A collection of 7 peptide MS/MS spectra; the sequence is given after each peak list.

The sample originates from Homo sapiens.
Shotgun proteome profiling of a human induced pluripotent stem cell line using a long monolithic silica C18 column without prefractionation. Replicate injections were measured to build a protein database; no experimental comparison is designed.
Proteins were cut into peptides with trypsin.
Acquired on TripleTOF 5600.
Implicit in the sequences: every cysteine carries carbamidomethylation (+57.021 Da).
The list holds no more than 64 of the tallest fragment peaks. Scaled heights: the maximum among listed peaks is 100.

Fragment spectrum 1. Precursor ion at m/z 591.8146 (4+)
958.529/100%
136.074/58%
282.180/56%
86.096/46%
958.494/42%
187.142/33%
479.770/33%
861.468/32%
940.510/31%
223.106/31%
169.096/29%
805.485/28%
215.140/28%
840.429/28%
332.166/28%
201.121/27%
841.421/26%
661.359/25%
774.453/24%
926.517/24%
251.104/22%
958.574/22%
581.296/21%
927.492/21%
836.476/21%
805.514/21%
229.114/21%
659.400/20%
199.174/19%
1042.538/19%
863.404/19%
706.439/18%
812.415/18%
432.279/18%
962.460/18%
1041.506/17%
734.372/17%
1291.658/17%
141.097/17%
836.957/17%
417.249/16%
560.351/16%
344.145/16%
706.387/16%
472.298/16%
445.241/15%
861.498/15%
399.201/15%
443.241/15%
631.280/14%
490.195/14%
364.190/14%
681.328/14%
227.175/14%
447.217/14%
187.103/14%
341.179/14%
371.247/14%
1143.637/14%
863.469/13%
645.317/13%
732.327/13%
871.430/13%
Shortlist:
  LLSSAFDEVYPALPSDVQTAIK (confidence 0.90)
Monoisotopic mass: 2363.2260 Da
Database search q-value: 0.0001
Annotated peaks:
ion	m/z
immonium L/I	86.096
immonium Y	136.074
b2	227.175
PAL internal	282.180
DEV internal	344.145
y4	432.279
YPAL internal	445.241
y9(2+)	479.770
y5	560.351
PALPSD internal	581.296
y6	659.400
b7	734.372
y8	861.468
b8	863.404
y9-H2O	940.510
y9	958.529

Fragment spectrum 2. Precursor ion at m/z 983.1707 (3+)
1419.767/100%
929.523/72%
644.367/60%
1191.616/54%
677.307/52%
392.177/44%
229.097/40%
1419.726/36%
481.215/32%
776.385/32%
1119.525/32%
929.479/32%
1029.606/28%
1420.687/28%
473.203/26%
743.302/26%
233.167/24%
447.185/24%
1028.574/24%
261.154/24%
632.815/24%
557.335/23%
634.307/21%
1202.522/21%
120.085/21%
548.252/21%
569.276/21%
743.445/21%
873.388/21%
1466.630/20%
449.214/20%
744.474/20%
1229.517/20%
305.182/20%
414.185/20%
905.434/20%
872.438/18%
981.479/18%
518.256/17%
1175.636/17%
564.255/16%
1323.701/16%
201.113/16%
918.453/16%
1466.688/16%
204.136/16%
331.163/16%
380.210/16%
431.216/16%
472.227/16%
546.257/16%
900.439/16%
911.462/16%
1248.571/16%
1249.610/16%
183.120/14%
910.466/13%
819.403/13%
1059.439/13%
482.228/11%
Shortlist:
  FIIGVYCGLTTGFVPMYVGEVSPTALR (confidence 0.90)
Monoisotopic mass: 2946.5024 Da
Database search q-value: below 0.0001
Annotated peaks:
ion	m/z
a2	233.167
PMYVG internal	548.252
y5	557.335
y6	644.367
y7	743.445
b8	910.466
y9	929.523
y10	1028.574
y11	1191.616
y13	1419.726

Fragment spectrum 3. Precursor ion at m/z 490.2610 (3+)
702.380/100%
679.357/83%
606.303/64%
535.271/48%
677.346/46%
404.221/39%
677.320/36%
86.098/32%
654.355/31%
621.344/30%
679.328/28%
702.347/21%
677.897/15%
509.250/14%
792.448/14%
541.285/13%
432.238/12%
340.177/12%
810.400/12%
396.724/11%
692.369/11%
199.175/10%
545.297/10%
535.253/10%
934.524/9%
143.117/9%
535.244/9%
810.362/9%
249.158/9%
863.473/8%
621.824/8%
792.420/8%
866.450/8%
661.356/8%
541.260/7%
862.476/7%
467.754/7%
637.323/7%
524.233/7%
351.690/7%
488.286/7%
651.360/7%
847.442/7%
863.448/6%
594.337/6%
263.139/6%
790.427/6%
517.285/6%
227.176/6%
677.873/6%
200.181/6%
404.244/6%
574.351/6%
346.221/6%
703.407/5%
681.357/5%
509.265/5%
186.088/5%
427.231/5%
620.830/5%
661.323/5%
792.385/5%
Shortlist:
  HGGSLGLGLAAMGTAR (confidence 0.90)
Monoisotopic mass: 1467.7616 Da
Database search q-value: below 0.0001
Annotated peaks:
ion	m/z
immonium L/I	86.098
b8(2+)	340.177
b9(2+)	396.724
y4	404.221
b10(2+)	432.238
b11(2+)	467.754
b6	509.250
y5	535.271
y6	606.303
a8	651.360
y7	677.346
b8	679.357
y8	790.427
b9	792.448
y9	847.442
b10	863.473
b11	934.524

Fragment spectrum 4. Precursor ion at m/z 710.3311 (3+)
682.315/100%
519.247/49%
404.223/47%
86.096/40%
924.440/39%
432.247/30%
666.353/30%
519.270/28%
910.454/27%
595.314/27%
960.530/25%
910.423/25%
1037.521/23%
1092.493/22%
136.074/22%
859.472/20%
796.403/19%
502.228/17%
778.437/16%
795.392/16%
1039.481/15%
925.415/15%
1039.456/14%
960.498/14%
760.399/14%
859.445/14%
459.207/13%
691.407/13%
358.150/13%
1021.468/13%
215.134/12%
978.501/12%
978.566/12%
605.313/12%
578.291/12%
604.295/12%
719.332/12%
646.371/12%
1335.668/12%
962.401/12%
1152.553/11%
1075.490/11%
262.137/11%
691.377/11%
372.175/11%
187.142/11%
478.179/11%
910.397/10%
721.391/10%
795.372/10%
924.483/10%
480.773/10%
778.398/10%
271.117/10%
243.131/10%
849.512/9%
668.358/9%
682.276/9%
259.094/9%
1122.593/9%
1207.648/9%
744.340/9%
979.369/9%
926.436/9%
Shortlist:
  SGSGVNPYCGLIEEAYGLDK (confidence 0.90)
Monoisotopic mass: 2127.9783 Da
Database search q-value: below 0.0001
Annotated peaks:
ion	m/z
immonium L/I	86.096
immonium Y	136.074
y2	262.137
y4	432.247
PYCG internal	478.179
b6	502.228
y9(2+)	519.270
y5-NH3	578.291
y5	595.314
y6	666.353
b8-H2O	744.340
y7	795.392
y8	924.440
y19(2+)	1021.468
y9	1037.521
b11	1092.493
y11	1207.648

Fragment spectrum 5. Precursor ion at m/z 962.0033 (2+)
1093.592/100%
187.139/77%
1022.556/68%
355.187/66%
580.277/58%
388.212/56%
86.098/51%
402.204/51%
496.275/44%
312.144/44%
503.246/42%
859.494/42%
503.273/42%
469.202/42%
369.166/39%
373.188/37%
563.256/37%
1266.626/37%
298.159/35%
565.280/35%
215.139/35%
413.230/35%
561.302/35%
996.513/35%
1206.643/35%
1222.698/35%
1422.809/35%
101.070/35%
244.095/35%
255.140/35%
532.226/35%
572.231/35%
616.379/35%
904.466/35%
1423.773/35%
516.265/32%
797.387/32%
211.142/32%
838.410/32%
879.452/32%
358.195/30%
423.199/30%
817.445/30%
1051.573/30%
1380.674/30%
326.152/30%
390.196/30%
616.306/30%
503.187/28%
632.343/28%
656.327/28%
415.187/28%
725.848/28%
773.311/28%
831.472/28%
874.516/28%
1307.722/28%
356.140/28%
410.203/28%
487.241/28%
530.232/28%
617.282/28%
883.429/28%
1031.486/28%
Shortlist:
  TISAQDTLAYATALLNEK (confidence 0.90)
Monoisotopic mass: 1921.9997 Da
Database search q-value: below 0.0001
Annotated peaks:
ion	m/z
immonium L/I	86.098
immonium Q	101.070
b2	215.139
y3	390.196
y4	503.273
y8	859.494
y9	1022.556
y10	1093.592
y12	1307.722

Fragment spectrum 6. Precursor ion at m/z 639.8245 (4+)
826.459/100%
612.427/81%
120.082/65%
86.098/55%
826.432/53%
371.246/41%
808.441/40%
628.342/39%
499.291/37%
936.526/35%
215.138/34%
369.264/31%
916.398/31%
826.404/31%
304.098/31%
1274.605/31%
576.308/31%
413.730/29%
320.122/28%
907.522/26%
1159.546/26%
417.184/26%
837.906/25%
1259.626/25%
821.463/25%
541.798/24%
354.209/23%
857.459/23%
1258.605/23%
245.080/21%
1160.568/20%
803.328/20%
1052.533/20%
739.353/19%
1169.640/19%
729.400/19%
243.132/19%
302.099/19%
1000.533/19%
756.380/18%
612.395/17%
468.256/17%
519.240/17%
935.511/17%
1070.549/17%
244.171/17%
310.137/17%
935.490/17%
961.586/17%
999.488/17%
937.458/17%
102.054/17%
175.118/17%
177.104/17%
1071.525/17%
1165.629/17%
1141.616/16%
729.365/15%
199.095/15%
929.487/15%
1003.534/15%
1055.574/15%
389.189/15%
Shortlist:
  VLRPPGGGSNFSLGFDEPTEQPVR (confidence 0.90)
Monoisotopic mass: 2555.2769 Da
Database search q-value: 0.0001
Annotated peaks:
ion	m/z
immonium L/I	86.098
immonium E	102.054
immonium F	120.082
y1	175.118
GFD internal	320.122
y3-NH3	354.209
b3	369.264
y3	371.246
y7(2+)	413.730
b10(2+)	468.256
y4	499.291
b11(2+)	541.798
b12-H2O(2+)	576.308
y5	628.342
y6	729.400
y7-H2O	808.441
b9	821.463
y7	826.432
b10	935.511
y8-H2O	937.458
y11	1274.605

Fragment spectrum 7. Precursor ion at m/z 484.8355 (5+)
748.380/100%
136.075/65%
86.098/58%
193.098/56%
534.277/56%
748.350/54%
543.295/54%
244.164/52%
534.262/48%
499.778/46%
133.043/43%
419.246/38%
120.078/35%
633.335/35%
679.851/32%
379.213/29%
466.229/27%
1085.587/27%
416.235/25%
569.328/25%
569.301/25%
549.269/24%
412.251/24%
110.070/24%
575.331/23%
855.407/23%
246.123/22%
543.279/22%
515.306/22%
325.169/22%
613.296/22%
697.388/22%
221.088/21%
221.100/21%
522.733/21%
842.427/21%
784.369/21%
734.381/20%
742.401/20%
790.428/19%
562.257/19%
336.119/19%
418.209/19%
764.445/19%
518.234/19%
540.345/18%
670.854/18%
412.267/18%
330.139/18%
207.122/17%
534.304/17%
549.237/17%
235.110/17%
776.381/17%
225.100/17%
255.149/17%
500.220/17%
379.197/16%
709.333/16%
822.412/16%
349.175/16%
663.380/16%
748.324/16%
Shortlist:
  GSAHLFCSTTCLSSFSHKPAPK (confidence 0.90)
Monoisotopic mass: 2419.1413 Da
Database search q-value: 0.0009
Annotated peaks:
ion	m/z
immonium L/I	86.098
immonium H	110.070
immonium F	120.078
immonium C(cam)	133.043
y2	244.164
y4	412.251
y9(2+)	499.778
b10-H2O(2+)	522.733
y10-H2O(2+)	534.277
y5	540.345
y10(2+)	543.295
y12-H2O(2+)	670.854
y12(2+)	679.851
y7	764.445
y10	1085.587